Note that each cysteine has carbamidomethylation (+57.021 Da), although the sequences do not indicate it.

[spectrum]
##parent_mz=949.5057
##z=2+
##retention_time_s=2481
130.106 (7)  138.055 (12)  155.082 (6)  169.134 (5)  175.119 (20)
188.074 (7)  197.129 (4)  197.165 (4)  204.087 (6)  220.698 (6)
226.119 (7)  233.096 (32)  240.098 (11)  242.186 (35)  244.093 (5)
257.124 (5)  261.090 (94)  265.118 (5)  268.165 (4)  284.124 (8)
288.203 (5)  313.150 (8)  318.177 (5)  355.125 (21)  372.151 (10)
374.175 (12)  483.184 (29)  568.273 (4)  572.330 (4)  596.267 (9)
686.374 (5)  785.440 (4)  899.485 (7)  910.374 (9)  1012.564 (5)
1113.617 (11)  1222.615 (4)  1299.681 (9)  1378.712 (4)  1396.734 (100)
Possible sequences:
* MELKPGETLNVNFHLR (0.99)
Modifications: none; Calculated monoisotopic mass: 1896.9880 Da; Cleavages seen: 12 of 15; Source protein: Complement C3 (C3, A0A9L0SDT3); Species: Equus caballus; Precursor neutral mass: 1896.997 Da; Order taken from the database: M1-E2, G6-E7, F13-H14
Marked peaks: 155.08 -> PG internal; 175.12 -> y1; 233.10 -> a2; 242.19 -> LK internal; 261.09 -> b2; 284.12 -> PGE internal; 288.20 -> y2; 374.18 -> b3; 572.33 -> y4; 686.37 -> y5; 785.44 -> y6; 899.49 -> y7; 1012.56 -> y8; 1113.62 -> y9; 1299.68 -> y11; 1378.71 -> y12-H2O; 1396.73 -> y12

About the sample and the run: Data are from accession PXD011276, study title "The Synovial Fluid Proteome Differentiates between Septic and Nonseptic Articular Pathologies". The sample was sourced from Equus caballus. Sample details: material: synovial fluid; health: healthy; collection: post mortem, abattoir; extract: ProteoMiner low-abundance protein enrichment, on-bead tryptic digest. Enzyme used for proteolysis: trypsin. The measurements were made on Q Exactive.